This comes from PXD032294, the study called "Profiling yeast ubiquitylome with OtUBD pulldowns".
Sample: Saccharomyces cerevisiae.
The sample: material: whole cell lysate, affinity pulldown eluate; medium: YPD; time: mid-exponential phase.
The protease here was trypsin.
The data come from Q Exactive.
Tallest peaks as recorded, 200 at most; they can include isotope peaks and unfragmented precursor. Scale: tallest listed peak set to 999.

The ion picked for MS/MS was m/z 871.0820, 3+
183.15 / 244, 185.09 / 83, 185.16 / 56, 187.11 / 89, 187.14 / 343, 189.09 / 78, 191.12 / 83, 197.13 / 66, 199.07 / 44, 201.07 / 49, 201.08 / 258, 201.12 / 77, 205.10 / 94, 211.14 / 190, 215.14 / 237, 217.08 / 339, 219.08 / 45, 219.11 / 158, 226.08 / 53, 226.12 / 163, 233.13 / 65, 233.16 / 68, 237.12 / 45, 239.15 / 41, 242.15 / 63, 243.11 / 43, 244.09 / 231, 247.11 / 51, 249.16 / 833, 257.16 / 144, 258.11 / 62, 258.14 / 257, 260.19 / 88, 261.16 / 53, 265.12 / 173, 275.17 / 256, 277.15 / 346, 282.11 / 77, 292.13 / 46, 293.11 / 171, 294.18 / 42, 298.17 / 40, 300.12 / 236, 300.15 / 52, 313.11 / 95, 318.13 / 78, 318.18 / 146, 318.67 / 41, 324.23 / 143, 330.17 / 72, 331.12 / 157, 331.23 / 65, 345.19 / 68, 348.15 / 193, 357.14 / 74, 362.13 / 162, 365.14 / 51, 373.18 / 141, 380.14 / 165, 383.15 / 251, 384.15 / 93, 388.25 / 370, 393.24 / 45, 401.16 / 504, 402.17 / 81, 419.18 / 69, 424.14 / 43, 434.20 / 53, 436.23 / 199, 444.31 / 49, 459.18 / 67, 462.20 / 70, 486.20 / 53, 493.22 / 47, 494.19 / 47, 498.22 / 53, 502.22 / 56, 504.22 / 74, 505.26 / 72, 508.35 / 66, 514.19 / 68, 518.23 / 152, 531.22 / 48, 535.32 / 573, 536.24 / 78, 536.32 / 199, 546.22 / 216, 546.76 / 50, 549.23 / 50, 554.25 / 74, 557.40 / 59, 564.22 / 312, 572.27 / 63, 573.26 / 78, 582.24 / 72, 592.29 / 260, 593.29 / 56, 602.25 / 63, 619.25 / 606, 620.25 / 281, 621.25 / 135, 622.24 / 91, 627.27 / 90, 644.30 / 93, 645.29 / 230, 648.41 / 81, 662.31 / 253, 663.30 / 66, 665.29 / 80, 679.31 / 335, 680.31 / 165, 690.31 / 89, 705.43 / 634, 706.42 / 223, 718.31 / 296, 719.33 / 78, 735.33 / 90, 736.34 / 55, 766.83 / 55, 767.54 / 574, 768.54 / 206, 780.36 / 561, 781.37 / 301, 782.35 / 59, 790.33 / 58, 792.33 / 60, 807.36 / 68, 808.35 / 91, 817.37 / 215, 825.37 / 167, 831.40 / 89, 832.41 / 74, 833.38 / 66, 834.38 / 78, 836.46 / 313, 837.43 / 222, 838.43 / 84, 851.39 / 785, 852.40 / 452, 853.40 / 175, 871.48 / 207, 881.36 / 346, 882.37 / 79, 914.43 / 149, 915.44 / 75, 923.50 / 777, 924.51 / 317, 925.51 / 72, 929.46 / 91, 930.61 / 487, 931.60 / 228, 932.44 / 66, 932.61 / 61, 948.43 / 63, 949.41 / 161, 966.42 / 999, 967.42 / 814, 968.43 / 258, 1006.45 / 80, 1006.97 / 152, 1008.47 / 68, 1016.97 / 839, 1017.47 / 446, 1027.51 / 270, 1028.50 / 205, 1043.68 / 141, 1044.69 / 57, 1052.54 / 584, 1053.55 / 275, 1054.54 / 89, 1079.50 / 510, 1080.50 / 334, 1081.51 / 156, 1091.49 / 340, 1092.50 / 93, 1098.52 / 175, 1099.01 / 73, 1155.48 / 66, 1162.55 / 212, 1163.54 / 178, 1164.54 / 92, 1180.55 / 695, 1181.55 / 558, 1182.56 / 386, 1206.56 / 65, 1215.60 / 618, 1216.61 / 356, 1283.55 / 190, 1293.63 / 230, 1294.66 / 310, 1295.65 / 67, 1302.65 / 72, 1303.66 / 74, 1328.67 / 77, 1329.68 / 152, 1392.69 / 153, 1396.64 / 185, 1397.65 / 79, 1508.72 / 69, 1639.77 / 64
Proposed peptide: FANESLYSNEQLYESMGLFLQK
Assignment confidence: 99%
Calculated monoisotopic mass: 2610.2312 Da | Error: -2.7 ppm | Cleavages seen: 16 of 21 | Protein's organism: Saccharomyces cerevisiae
Ion assignments: 191.12 -> a2+, 219.11 -> b2+, 257.16 -> y2-H2O+, 258.14 -> y2-NH3+, 275.17 -> y2+, 313.11 -> internal NES-H2O, 318.18 -> internal GLF, 330.17 -> internal ESL, 331.12 -> internal NES, 362.13 -> internal YES-H2O, 365.14 -> internal YSN, 380.14 -> internal YES, 388.25 -> y3+, 434.20 -> a4+, 459.18 -> internal SNEQ, 462.20 -> b4+, 494.19 -> internal YSNE, 531.22 -> b5-H2O+, 535.32 -> y4+, 536.32 -> y4+ iso1, 549.23 -> b5+, 644.30 -> b6-H2O+, 645.29 -> b6-NH3+, 648.41 -> y5+, 662.31 -> b6+, 705.43 -> y6+, 807.36 -> b7-H2O+, 808.35 -> b7-NH3+, 825.37 -> b7+, 836.46 -> y7+, 923.50 -> y8+, 924.51 -> y8+ iso1, 925.51 -> y8+ iso2, 1052.54 -> y9+, 1053.55 -> y9+ iso1, 1155.48 -> b10+, 1215.60 -> y10+, 1216.61 -> y10+ iso1, 1283.55 -> b11+, 1396.64 -> b12+, 1397.65 -> b12+ iso1
Another precursor seems to contribute: YLSTGDVKEEEDTTIYPILLALK [z=3] - 260.19 -> y2+, 277.15 -> b2+, 331.23 -> y3+, 444.31 -> y4+, 557.40 -> y5+, 767.54 -> y7+, 1043.68 -> y9+